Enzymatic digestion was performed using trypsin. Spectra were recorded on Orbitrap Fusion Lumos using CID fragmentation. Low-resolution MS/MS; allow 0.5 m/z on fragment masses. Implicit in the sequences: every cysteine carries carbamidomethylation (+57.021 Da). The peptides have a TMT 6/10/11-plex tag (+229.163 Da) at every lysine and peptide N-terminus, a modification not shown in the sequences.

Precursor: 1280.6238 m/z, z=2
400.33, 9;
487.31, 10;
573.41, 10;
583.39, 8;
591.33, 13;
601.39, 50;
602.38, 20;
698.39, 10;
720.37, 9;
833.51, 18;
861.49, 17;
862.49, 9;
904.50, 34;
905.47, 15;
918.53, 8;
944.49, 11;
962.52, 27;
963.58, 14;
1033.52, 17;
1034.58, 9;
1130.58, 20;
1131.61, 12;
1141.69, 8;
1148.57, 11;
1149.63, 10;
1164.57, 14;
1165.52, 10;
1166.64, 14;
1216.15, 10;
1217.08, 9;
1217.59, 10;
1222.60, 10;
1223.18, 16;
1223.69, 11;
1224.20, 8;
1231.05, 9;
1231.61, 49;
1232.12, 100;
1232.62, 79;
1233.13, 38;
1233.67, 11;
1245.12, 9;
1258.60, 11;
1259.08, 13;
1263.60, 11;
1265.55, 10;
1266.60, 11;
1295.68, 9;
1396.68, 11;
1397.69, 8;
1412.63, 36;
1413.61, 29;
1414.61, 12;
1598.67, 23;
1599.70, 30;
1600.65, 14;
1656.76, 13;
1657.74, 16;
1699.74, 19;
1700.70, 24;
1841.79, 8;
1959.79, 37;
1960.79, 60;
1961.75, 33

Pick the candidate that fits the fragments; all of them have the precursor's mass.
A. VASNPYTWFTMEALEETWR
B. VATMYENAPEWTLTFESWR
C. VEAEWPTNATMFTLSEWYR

Best fit: A

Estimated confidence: 99%
Peak annotations: 400.33 = b_2 | 487.31 = b_3 | 573.41 = a_4 | 583.39 = b_4-H2O | 591.33 = y_4 | 601.39 = b_4 | 602.38 = b_4+i | 698.39 = b_5 | 720.37 = y_5 | 833.51 = y_6 or a_6 | 861.49 = b_6 | 862.49 = b_6+i | 904.50 = y_7 | 905.47 = y_7+i | 944.49 = b_7-H2O | 962.52 = b_7 | 963.58 = b_7+i | 1033.52 = y_8 | 1034.58 = y_8+i | 1130.58 = b_8-H2O | 1148.57 = b_8 | 1149.63 = b_8+i | 1164.57 = y_9 | 1165.52 = y_9+i | 1265.55 = y_10 | 1295.68 = b_9 | 1396.68 = b_10 | 1397.69 = b_10+i | 1412.63 = y_11 | 1413.61 = y_11+i | 1598.67 = y_12 | 1656.76 = b_12 | 1657.74 = b_12+i | 1699.74 = y_13 | 1700.70 = y_13+i | 1959.79 = y_15